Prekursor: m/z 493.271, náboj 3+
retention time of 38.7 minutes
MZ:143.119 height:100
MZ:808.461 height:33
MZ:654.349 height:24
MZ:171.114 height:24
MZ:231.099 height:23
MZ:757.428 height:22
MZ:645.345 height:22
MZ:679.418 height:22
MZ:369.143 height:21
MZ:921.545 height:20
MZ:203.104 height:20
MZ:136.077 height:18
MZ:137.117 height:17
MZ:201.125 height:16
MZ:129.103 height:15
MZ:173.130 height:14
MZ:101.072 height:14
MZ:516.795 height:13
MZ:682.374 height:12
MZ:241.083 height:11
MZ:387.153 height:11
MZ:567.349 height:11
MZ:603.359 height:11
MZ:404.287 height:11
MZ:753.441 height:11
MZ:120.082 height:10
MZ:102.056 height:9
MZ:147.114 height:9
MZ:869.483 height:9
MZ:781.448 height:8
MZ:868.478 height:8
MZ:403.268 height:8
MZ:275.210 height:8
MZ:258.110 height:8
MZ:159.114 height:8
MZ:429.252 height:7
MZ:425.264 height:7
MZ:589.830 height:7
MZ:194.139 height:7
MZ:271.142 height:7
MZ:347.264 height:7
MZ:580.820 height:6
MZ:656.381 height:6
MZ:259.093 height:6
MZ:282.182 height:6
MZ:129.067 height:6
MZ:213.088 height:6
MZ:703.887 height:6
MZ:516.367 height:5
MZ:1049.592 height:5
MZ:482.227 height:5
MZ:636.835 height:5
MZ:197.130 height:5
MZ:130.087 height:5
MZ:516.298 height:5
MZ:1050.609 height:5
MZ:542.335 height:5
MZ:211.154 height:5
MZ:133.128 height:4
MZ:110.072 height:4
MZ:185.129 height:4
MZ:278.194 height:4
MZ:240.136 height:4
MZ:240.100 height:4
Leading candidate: AVEEQIEYLQKK 99%
Molecular formula: C66H108N16O22 | Intensity explained: 60% | Cleavages seen: 9 of 11 | Precursor neutral mass: 1476.791 Da | Stretches of unproven order: E4-Q5, Y8-L9
What each peak is:
MZ:143.119 height:100 ann:a(2)
MZ:808.461 height:33 ann:y(6)
MZ:654.349 height:24 ann:y(10)++
MZ:171.114 height:24 ann:b(2)
MZ:231.099 height:23 ann:int. EE-CO
MZ:757.428 height:22 ann:none
MZ:645.345 height:22 ann:y(10)-H2O++
MZ:679.418 height:22 ann:y(5)
MZ:369.143 height:21 ann:int. EEQ-H2O
MZ:921.545 height:20 ann:y(7)
MZ:203.104 height:20 ann:none
MZ:136.077 height:18 ann:imm. Y
MZ:137.117 height:17 ann:none
MZ:201.125 height:16 ann:none
MZ:129.103 height:15 ann:y(1)-H2O
MZ:173.130 height:14 ann:none
MZ:101.072 height:14 ann:imm. Q
MZ:516.795 height:13 ann:y(8)-NH3++
MZ:682.374 height:12 ann:none
MZ:241.083 height:11 ann:int. EE-H2O
MZ:387.153 height:11 ann:int. EEQ
MZ:567.349 height:11 ann:none
MZ:603.359 height:11 ann:none
MZ:404.287 height:11 ann:none
MZ:753.441 height:11 ann:none
MZ:120.082 height:10 ann:none
MZ:102.056 height:9 ann:imm. E
MZ:147.114 height:9 ann:y(1)
MZ:869.483 height:9 ann:none
MZ:781.448 height:8 ann:none
MZ:868.478 height:8 ann:none
MZ:403.268 height:8 ann:y(3)
MZ:275.210 height:8 ann:y(2)
MZ:258.110 height:8 ann:int. EQ
MZ:159.114 height:8 ann:none
MZ:429.252 height:7 ann:none
MZ:425.264 height:7 ann:none
MZ:589.830 height:7 ann:y(9)++
MZ:194.139 height:7 ann:none
MZ:271.142 height:7 ann:none
MZ:347.264 height:7 ann:none
MZ:580.820 height:6 ann:y(9)-H2O++
MZ:656.381 height:6 ann:none
MZ:259.093 height:6 ann:int. EE
MZ:282.182 height:6 ann:none
MZ:129.067 height:6 ann:none
MZ:213.088 height:6 ann:none
MZ:703.887 height:6 ann:y(11)++
MZ:516.367 height:5 ann:none
MZ:1049.592 height:5 ann:none
MZ:482.227 height:5 ann:none
MZ:636.835 height:5 ann:none
MZ:197.130 height:5 ann:none
MZ:130.087 height:5 ann:y(1)-NH3
MZ:516.298 height:5 ann:y(8)-H2O++
MZ:1050.609 height:5 ann:none
MZ:542.335 height:5 ann:none
MZ:211.154 height:5 ann:none
MZ:133.128 height:4 ann:none
MZ:110.072 height:4 ann:none
MZ:185.129 height:4 ann:none
MZ:278.194 height:4 ann:none
MZ:240.136 height:4 ann:none
MZ:240.100 height:4 ann:int. EQ-H2O

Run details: The material is from Homo sapiens. Sample details: extract: whole proteome; method: triplex SILAC (light/medium/heavy), basic reversed-phase fractionation, Q Exactive; silac mix: light DMSO, medium lenalidomide 1 uM, heavy lenalidomide 10 uM; fraction: 21. The proteins were cleaved with trypsin. Fragmentation = HCD.